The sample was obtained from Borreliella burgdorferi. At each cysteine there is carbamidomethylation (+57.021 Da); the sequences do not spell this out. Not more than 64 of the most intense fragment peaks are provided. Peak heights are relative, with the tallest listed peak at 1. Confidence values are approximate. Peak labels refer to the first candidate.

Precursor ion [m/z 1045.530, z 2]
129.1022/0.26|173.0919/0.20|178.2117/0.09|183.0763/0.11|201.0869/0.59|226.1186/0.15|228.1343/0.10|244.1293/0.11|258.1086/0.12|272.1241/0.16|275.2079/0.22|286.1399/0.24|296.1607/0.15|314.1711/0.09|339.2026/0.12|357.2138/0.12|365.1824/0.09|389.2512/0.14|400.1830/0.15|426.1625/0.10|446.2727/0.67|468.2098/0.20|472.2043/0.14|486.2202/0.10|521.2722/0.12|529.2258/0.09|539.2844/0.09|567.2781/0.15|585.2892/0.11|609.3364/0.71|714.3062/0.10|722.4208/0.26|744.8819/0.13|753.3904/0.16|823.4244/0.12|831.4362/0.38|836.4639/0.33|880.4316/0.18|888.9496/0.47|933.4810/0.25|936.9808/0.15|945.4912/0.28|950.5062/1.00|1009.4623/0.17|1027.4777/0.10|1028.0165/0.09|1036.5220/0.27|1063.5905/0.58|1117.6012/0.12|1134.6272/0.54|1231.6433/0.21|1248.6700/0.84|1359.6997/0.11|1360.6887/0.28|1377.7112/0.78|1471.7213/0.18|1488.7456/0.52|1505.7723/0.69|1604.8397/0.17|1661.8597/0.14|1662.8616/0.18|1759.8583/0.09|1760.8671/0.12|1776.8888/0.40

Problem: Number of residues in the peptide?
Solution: 19 amino acid residues.

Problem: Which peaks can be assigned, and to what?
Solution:
275.2079 → y2 +KK
389.2512 → y3 +N
446.2727 → y4 +G
609.3364 → y5 +Y
722.4208 → y6 +L
836.4639 → y7 +N
950.5062 → y8 +N
1063.5905 → y9 +I
1134.6272 → y10 +A
1248.6700 → y11 +N
1377.7112 → y12 +E
1505.7723 → y13 +Q
753.3904 → y13++
1604.8397 → y14 +V
1661.8597 → y15 +G
831.4362 → y15++
1776.8888 → y16 +N(deam)
888.9496 → y16++
945.4912 → y17++ +L
201.0869 → b2 +EA
314.1711 → b3 +L
486.2202 → b5 +N(deam)G
585.2892 → b6 +V
1027.4777 → b10
129.1022 → y1-H2O
933.4810 → y8-NH3
1117.6012 → y10-NH3
1231.6433 → y11-NH3
1359.6997 → y12-H2O
1360.6887 → y12-NH3
1488.7456 → y13-NH3
744.8819 → y13-NH3++
1759.8583 → y16-NH3
880.4316 → y16-NH3++
936.9808 → y17-NH3++
183.0763 → b2-H2O
296.1607 → b3-H2O
468.2098 → b5-H2O
567.2781 → b6-H2O
1009.4623 → b10-H2O
173.0919 → a2
1036.5220 → p-H2O++
228.1343 → int. VQ
258.1086 → int. QE
272.1241 → int. N(deam)GV
286.1399 → int. LN(deam)G
400.1830 → int. N(deam)GVQ
1662.8616 → y15 iso1
1760.8671 → y16-NH3 iso1

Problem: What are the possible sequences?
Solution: EALN(deam)GVQENAINNLYGNKK
Est. probability: 99%

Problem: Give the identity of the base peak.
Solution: That's y8 at m/z 950.5062, in other words the last 8 residues (NNLYGNKK), charge 1+.

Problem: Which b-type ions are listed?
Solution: b2, b3, b5, b6 and b10.

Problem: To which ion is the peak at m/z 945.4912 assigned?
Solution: Identity of m/z 945.4912: y17++ - the last 17 residues (LNGVQENAINNLYGNKK), charge 2+.

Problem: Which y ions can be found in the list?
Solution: y2, y3, y4, y5, y6, y7, y8, y9, y10, y11, y12, y13, y14, y15, y16 and y17.